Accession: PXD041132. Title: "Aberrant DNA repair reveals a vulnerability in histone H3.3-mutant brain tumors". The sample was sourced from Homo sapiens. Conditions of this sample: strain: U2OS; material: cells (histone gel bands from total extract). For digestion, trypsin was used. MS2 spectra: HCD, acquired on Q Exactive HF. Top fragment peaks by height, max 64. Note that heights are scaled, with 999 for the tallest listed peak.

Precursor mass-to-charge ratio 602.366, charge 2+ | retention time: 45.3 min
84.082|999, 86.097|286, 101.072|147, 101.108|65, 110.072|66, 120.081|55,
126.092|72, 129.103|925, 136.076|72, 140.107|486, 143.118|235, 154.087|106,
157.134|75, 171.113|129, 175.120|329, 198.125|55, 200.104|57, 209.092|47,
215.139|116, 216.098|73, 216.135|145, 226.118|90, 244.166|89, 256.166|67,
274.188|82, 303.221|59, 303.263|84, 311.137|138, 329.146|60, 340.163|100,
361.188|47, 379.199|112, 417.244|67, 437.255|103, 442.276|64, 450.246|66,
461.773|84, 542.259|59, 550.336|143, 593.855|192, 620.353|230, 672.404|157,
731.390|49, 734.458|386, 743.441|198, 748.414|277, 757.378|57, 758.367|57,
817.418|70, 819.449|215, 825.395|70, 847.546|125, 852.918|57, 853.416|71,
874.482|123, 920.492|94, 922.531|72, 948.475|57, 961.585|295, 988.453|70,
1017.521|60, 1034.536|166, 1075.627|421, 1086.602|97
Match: KNNIK(+56.03)LYVR [90%]
PTMs: propionylation on K5
Calculated mass: 1202.7135 Da
Order not shown by the fragments: none
Peak labels: y1+ 175.120, y2+ 274.188, y3+ 437.255, y4+ 550.336, y5+ 734.458, y6+ 847.546, y7+ 961.585, y8+ 1075.627, b2-NH3+ 226.118, b3-NH3+ 340.163, a1+ 101.108, parent-NH3++ 593.855, immonium K-NH3 84.082, immonium L/I 86.097, immonium Y 136.076